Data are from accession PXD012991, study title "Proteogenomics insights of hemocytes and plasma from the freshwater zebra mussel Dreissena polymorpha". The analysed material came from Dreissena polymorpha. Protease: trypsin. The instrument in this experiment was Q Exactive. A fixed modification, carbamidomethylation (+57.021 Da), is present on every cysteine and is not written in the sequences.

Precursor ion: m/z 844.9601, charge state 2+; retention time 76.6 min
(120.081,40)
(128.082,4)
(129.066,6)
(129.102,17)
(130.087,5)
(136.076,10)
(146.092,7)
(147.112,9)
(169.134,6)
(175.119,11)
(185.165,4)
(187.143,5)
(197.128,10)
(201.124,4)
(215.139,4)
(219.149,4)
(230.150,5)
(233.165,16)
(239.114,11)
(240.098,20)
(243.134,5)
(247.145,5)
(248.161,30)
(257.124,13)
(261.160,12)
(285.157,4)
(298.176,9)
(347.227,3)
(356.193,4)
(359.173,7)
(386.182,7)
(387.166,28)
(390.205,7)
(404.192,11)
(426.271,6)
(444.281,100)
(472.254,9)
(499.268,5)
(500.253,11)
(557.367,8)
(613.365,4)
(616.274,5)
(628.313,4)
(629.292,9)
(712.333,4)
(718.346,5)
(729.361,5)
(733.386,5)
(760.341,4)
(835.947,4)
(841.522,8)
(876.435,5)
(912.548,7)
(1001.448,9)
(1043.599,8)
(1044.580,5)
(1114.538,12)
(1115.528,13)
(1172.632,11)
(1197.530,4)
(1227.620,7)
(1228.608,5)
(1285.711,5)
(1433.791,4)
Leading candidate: QQFIEMAGNLIPVTK 99%
Source protein: Ankyrin (DPMN_032705, A0A9D4RI74); Location: 396-410; Organism: Dreissena polymorpha; Order not fixed by the main ion series: G8-L10
Peaks accounted for: 120.081 = Imm-F, 129.066 = int AG, 129.102 = y1-H2O, 130.087 = y1-NH3, 147.112 = y1, 169.134 = int PV-CO, 197.128 = int PV, 201.124 = int VT, 215.139 = int IE-CO, 230.150 = y2-H2O, 233.165 = int FI-CO, 239.114 = b2-H2O, 240.098 = b2-NH3, 243.134 = int IE, 248.161 = y2, 257.124 = b2, 261.160 = int FI, 285.157 = int GNL, 298.176 = int PVT, 347.227 = y3, 356.193 = int AGNL, 386.182 = b3-H2O, 387.166 = b3-NH3, 390.205 = int FIE, 404.192 = b3, 426.271 = y4-H2O, 444.281 = y4, 499.268 = b4-H2O, 500.253 = b4-NH3, 557.367 = y5, 628.313 = b5-H2O, 629.292 = b5-NH3, 760.341 = b6-NH3, 835.947 = prec-H2O^2, 841.522 = y8, 912.548 = y9, 1001.448 = b9-H2O, 1043.599 = y10, 1114.538 = b10-H2O, 1115.528 = b10-NH3, 1172.632 = y11, 1227.620 = b11-H2O, 1228.608 = b11-NH3, 1285.711 = y12